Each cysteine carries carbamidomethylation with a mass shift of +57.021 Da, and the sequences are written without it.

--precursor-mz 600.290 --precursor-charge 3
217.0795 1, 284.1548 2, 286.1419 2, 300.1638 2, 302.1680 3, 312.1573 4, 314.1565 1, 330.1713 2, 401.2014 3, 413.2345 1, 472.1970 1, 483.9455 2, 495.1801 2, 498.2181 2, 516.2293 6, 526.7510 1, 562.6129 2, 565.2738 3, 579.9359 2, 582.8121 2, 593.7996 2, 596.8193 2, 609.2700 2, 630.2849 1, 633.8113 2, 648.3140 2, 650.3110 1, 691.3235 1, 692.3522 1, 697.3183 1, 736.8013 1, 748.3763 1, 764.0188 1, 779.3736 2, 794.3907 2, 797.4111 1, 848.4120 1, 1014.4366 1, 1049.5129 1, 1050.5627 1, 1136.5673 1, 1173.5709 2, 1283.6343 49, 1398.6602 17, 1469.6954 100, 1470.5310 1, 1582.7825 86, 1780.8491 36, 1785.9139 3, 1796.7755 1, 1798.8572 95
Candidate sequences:
1. DTIADPHNLK[hydroxyisobutyryl]ICCR [fair, 65%]
Observed mass: 1797.848 Da
What each peak is: b2 at 217.0795; a3 at 302.1680; b3-H2O at 312.1573; b4 at 401.2014; y3 at 495.1801; b5-H2O at 498.2181; b5 at 516.2293; y8 2+ at 593.7996; y9-NH3 2+ at 633.8113; y10-NH3 2+ at 691.3235; y7 at 1049.5129; y9 at 1283.6343; y10 at 1398.6602; y11 at 1469.6954; y12 at 1582.7825; parent at 1798.8572

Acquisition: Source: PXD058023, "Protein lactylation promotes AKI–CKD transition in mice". Sample: Mus musculus. The digestion used trypsin. The spectra were recorded on timsTOF Pro. Multiply charged fragments may be listed at their singly charged m/z, since the data were charge-deconvoluted.